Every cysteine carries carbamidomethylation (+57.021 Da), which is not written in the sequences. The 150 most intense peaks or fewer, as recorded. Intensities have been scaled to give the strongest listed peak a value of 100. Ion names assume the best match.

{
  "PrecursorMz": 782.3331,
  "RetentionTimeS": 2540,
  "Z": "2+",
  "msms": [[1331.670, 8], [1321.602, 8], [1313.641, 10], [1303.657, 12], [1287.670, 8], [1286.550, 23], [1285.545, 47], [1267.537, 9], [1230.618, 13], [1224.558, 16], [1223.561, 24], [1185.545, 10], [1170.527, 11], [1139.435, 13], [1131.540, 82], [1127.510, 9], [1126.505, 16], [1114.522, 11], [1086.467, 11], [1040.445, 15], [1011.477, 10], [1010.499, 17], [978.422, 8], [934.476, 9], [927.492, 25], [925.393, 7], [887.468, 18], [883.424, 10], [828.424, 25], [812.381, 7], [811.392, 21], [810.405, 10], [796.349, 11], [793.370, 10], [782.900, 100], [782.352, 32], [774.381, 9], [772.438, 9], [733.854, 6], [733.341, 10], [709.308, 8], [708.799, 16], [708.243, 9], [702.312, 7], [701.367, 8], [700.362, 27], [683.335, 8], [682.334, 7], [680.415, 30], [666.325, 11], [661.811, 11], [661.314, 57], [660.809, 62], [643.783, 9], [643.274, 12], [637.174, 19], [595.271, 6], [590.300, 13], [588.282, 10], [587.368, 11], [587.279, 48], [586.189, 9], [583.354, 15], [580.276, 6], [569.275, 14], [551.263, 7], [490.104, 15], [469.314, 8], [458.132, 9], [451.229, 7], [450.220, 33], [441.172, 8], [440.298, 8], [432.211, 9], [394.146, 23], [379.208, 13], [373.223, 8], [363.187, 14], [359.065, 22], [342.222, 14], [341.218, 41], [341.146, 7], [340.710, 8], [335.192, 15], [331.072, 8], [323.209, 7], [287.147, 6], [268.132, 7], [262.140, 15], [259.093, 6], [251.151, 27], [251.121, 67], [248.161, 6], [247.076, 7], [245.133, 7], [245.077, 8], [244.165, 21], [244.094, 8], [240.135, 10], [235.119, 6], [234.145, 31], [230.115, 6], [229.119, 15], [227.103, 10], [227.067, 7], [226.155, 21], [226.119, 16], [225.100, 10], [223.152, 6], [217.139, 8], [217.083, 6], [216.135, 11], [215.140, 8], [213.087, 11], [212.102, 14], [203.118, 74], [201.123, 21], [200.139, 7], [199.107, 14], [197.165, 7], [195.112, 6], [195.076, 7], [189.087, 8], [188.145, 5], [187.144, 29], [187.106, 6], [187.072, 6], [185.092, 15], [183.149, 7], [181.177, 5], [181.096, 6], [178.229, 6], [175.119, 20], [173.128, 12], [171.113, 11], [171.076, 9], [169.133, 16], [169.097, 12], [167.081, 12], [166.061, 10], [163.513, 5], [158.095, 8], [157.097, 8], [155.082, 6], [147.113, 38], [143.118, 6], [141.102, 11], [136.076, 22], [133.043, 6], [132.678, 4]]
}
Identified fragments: 251.121 -> a2 | 587.279 -> y5 | 1285.545 -> y10 | 341.218 -> internal VQL | 147.113 -> y1 | 450.220 -> y4 | 700.362 -> y6 | 927.492 -> y8 | 828.424 -> y7 | 394.146 -> b3 | 1286.550 -> y10 iso1 | 136.076 -> Y immonium | 811.392 -> y7-NH3 | 637.174 -> b4 | 708.799 -> y11^2+ | 262.140 -> y2 | 490.104 -> internal MDY[Phospho] | 569.275 -> y5-H2O | 342.222 -> internal VQL iso1 | 363.187 -> y3 | 379.208 -> internal QLH | 643.274 -> y10^2+ | 1170.527 -> y9 | 588.282 -> y5 iso1 | 733.341 -> precursor-H3PO4^2+ | 810.405 -> y7-H2O | 432.211 -> y4-H2O | 586.189 -> internal DY[Phospho]VQ | 1267.537 -> y10-H2O | 458.132 -> internal DY[Phospho]V | 441.172 -> internal HSTD | 701.367 -> y6 iso1 | 683.335 -> y6-NH3
Assignment: FMDY[Phospho]VQLHSTDK (prob. 0.99)
Mods: phosphorylation on Y4
Precursor mass error: +2.6 ppm
Bond coverage: 11 of 11
Taxon: Mus musculus
Measured neutral mass: 1562.652 Da
Stretches of unproven order: none
Looks chimeric with: RIGIFGQDEDVTSK, charge 2, m/z 782.90; its peaks: 234.145 -> y2 | 335.192 -> y3 | 440.298 -> b4 | 587.368 -> b5 | 1131.540 -> b10 | 1230.618 -> b11

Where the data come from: Taxonomy: Mus musculus. Recorded for this sample: strain: C57; material: sensorimotor cortex homogenate; treatment: alpha-synuclein preformed fibrils; time: 3 months post-injection; extract: phosphopeptide enrichment (PolyMAC). Cleaved with trypsin. Fragment spectra were generated by HCD and measured on Orbitrap Fusion Lumos.